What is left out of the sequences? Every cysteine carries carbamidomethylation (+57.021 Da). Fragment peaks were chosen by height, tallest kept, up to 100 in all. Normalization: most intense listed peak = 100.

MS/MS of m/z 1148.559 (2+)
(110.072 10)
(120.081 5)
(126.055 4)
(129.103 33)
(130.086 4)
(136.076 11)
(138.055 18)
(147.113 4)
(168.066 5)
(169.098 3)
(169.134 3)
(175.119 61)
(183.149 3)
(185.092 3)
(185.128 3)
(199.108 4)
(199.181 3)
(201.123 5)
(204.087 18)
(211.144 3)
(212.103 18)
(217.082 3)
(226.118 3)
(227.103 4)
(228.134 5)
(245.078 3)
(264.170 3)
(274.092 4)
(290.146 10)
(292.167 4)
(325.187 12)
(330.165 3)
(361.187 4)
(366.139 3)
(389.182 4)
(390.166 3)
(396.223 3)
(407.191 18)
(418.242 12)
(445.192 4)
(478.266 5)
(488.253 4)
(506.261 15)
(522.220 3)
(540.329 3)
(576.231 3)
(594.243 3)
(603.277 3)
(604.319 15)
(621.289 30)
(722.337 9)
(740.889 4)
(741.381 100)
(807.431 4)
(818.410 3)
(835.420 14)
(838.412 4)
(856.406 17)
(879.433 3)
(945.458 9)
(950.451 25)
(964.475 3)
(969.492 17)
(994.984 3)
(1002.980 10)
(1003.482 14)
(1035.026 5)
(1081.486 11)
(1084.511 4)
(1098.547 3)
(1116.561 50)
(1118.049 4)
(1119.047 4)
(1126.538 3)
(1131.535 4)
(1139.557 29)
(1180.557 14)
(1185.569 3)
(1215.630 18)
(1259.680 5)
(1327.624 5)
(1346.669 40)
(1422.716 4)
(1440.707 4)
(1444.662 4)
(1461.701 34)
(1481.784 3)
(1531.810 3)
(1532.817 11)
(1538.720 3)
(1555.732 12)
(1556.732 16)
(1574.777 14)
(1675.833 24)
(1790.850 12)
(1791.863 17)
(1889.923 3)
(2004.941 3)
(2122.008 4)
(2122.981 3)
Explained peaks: 175.119 y_1 +R, 290.146 y_2 +D, 418.242 y_3 +K, 604.319 y_4 +W, 741.381 y_5 +H, 856.406 y_6 +D, 969.492 y_7 +L, 1116.561 y_8 +F, 1215.630 y_9 +V, 1346.669 y_10 +M, 1461.701 y_11 +D, 1574.777 y_12 +L, 1675.833 y_13 +T, 838.412 y_13^2+, 1790.850 y_14 +D, 1889.923 y_15 +V, 945.458 y_15^2+, 2004.941 y_16 +D, 1002.980 y_16^2+, 1084.511 y_17^2+ +Y, 292.167 b_2 +KY, 407.191 b_3 +D, 506.261 b_4 +V, 621.289 b_5 +D, 722.337 b_6 +T, 835.420 b_7 +L, 950.451 b_8 +D, 1081.486 b_9 +M, 1180.557 b_10 +V, 1327.624 b_11 +F, 1440.707 b_12 +L, 1555.732 b_13 +D, 2122.008 b_17, 1098.547 y_8-H2O, 1444.662 y_11-NH3, 389.182 b_3-H2O, 390.166 b_3-NH3, 488.253 b_4-H2O, 603.277 b_5-H2O, 1538.720 b_13-NH3, 994.984 b_16-H2O^2+, 264.170 a_2, 478.266 a_4, 807.431 a_7, 1139.557 p-H2O^2+, 217.082 int DT, 330.165 int DTL, 445.192 int DTLD, 110.072 immonium H, 120.081 immonium F, 136.076 immonium Y, 1003.482 y_16^2+ isotope, 1556.732 b_13 isotope, 1791.863 y_14 isotope
Putative peptide: KYDVDTLDMVFLDHWKDR
Confidence: 0.99
Not ruled out: none found
Explained intensity: 75% | Backbone bonds with an ion: 17 of 17 | Species: Homo sapiens | Observed mass: 2295.103 Da | Stretches of unproven order: none

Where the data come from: Source species: Homo sapiens. Sample conditions: material: kidney tissue; method: LC-MS/MS, Q Exactive HF. The proteins underwent trypsin digestion. Acquired with HCD fragmentation.